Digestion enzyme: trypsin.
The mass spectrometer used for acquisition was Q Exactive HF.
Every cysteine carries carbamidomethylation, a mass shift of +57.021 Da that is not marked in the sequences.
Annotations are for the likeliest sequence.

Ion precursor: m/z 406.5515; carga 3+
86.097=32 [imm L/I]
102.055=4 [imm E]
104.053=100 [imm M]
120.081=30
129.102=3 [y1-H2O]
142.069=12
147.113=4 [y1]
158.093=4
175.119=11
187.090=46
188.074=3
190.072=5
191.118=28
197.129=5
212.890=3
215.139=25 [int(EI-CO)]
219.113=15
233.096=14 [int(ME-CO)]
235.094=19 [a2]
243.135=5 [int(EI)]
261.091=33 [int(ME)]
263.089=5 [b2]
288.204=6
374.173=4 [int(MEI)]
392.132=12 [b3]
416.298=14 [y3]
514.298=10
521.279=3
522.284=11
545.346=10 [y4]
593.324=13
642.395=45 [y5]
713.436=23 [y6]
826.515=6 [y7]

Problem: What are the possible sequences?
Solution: MMEIAPELRK (99%)

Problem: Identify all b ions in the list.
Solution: b2 and b3.